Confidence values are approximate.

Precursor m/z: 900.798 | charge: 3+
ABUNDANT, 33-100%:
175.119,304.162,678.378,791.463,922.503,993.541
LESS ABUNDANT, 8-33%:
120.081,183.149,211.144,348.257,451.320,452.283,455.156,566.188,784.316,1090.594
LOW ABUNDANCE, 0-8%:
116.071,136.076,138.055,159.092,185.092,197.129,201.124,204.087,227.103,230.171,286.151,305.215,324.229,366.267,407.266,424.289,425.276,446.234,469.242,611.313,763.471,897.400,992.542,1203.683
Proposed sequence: (tmtpro)-FPEIMAPLLTSIDAISLEC(triox)ER, 90%
Calculated monoisotopic mass: 2699.3722 Da; Explained intensity: 83%; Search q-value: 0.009; Protein: Mevalonate kinase (Mvk, P17256); Residues: 257-277; Order taken from the database: P2-E3, L9-A14, S16-E18
Assigned peaks: 175.119 y1; 304.162 y2; 455.156 y3; 784.316 y6; 897.400 y7; 452.283 b1; 678.378 b3; 791.463 b4; 922.503 b5; 993.541 b6; 1090.594 b7; 1203.683 b8; 286.151 y2-H2O; 566.188 y4-H2O; 424.289 a1; 763.471 a4; 183.149 PL-CO internal; 201.124 SI internal; 211.144 PL internal; 227.103 PE internal; 324.229 PLL internal; 425.276 PLLT internal; 120.081 imm F; 305.215 whole tag

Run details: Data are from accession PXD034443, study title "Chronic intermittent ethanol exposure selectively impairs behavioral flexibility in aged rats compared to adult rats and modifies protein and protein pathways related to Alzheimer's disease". Sample species: Rattus norvegicus. Conditions of this sample: material: hippocampus; time: young adult (8 weeks old at start); tmt mix: ethanol gavage and water gavage rats; fraction: 10. Proteins were digested with trypsin. MS instrument: Q Exactive HF.